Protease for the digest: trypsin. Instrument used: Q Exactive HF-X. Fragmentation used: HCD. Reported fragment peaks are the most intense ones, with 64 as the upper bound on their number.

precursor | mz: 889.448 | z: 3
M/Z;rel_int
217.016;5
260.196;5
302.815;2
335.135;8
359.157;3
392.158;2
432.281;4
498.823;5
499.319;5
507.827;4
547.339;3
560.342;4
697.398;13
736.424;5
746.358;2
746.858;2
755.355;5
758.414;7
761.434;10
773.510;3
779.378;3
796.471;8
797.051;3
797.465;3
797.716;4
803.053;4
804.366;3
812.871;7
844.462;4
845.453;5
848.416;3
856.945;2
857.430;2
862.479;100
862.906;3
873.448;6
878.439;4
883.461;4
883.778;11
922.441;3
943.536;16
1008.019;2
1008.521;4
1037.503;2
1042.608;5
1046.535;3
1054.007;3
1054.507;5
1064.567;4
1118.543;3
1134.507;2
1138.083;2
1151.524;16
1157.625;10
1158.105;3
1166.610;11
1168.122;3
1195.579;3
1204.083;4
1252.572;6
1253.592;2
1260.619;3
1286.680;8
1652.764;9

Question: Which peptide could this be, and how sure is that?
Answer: NGYGFINRNDTKEDVFVHQTAIK (99%)

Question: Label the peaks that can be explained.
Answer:
m/z 260.196: y2
m/z 335.135: b3
m/z 392.158: b4
m/z 432.281: y4
m/z 560.342: y5
m/z 697.398: y6
m/z 746.358: b13-H2O²⁺
m/z 746.858: b13-NH3²⁺
m/z 755.355: b13²⁺
m/z 758.414: y13²⁺
m/z 796.471: y7
m/z 804.366: b14-NH3²⁺
m/z 812.871: b14²⁺
m/z 883.461: parent-H2O³⁺
m/z 883.778: parent-NH3³⁺
m/z 922.441: b8
m/z 943.536: y8
m/z 1008.019: y17²⁺
m/z 1008.521: y17²⁺ iso1
m/z 1042.608: y9
m/z 1054.007: b18²⁺
m/z 1054.507: b18²⁺ iso1
m/z 1064.567: y18²⁺
m/z 1134.507: b10-NH3
m/z 1138.083: y19²⁺
m/z 1151.524: b10
m/z 1157.625: y10
m/z 1158.105: y20-NH3²⁺
m/z 1166.610: y20²⁺
m/z 1195.579: b21-NH3²⁺
m/z 1204.083: b21²⁺
m/z 1252.572: b11
m/z 1260.619: b22²⁺
m/z 1286.680: y11

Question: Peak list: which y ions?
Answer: y2, y4, y5, y6, y7, y8, y9, y10, y11, y13, y17, y18, y19 and y20.